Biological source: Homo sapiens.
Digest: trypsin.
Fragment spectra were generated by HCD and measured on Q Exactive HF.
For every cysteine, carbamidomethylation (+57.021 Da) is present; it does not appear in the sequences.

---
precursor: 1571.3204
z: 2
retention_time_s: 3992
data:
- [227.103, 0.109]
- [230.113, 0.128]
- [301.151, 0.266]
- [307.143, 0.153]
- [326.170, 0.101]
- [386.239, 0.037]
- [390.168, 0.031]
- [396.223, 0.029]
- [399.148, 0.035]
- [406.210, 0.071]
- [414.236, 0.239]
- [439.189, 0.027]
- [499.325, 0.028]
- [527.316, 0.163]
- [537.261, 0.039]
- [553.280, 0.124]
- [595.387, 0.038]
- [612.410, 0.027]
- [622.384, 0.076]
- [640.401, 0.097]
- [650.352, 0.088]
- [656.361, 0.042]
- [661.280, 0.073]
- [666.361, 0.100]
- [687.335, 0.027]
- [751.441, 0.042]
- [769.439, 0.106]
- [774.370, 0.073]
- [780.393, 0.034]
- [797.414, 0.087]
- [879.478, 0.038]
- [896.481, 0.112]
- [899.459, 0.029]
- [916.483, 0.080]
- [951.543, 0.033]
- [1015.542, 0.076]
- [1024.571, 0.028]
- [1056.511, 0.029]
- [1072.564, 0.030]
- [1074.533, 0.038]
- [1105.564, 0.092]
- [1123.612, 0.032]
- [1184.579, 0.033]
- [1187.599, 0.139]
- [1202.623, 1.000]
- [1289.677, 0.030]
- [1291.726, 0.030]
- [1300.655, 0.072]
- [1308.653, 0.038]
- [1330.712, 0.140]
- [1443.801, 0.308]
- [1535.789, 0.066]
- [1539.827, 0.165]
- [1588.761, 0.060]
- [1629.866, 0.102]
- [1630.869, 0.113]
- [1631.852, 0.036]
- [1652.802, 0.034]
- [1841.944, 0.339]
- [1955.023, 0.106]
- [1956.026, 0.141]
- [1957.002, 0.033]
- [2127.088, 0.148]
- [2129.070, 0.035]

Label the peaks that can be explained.
y2 +CK 307.143 | y3 +V 406.210 | y4 +F 553.280 | y5 +L 666.361 | y7 +NV 879.478 | y9 +PE 1105.564 | y10 +P 1202.623 | y11 +K 1330.712 | y12 +I 1443.801 | y14 +AD 1629.866 | y16 +PD 1841.944 | y17 +L 1955.023 | y19 +GD 2127.088 | b2 +TQ 230.113 | b3 +A 301.151 | b4 +I 414.236 | b5 +L 527.316 | b6 +L 640.401 | b7 +E 769.439 | b8 +M(+15.99) 916.483 | b9 +V 1015.542 | b10 +G 1072.564 | b11 +D 1187.599 | b4-H2O 396.223 | b6-H2O 622.384 | b7-H2O 751.441 | b8-NH3 899.459 | b9-CH4SO 951.543 | a4 386.239 | a5 499.325 | a6 612.410 | internal PE 227.103 | internal DLP 326.170 | internal LEM(+15.99) 390.168 | internal PDAD 399.148 | internal PPENVL 650.352 | y14 13C 1630.869 | y17 13C 1956.026

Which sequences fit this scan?
TQAILLEM(+15.99)VGDLPDADIKPPENVLFVCK
Match probability: 99%